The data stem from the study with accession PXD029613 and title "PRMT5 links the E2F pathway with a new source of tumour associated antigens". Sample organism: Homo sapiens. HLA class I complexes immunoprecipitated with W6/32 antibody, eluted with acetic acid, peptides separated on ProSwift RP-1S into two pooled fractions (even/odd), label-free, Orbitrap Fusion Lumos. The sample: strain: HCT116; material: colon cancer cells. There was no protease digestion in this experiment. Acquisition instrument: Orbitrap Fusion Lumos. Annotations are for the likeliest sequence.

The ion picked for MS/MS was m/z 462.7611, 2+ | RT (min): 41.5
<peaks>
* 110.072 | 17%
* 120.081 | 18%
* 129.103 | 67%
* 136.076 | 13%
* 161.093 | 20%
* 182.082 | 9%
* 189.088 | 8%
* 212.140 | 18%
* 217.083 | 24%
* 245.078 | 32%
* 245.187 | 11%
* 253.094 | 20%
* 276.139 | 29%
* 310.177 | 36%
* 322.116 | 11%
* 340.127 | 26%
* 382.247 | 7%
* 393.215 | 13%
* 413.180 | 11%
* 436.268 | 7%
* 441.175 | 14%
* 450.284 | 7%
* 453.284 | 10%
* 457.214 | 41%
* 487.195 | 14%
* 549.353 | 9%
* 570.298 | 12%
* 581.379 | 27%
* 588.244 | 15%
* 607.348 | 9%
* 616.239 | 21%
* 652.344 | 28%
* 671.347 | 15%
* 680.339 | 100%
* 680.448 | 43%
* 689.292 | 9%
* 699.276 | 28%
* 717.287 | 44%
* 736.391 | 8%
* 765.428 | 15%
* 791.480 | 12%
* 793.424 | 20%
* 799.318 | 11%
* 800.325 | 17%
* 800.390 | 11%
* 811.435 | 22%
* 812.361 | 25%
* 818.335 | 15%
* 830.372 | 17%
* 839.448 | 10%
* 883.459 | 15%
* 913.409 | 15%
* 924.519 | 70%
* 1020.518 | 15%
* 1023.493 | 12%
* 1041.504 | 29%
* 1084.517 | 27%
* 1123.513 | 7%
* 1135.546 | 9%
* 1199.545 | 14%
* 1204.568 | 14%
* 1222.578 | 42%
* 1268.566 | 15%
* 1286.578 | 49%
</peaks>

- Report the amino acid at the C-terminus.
  Leucine or isoleucine [L/I].

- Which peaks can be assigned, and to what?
  110.072 Imm-H, 217.083 a(2), 245.078 b(2), 245.187 y(2), 382.247 y(3), 436.268 internal VKAH, 450.284 internal KAHL, 453.284 y(4), 581.379 y(5), 652.344 a(6), 680.339 b(6), 680.448 y(6), 765.428 a(7), 791.480 y(7)-H2O, 793.424 b(7), 924.519 prec

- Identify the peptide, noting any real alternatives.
  #1 DEVKAHLL - 0.99
Apparently also in the isolation window: TSDHFETIM[Oxidation]KY, 3+, precursor 463.21. Ions: 182.082 y(1), 189.088 b(2), 310.177 y(2), 441.175 b(4), 457.214 y(3), 570.298 y(4), 588.244 b(5), 671.347 y(5), 717.287 b(6), 800.390 y(6), 818.335 b(7), 1084.517 y(8), 1199.545 y(9), 1286.578 y(10)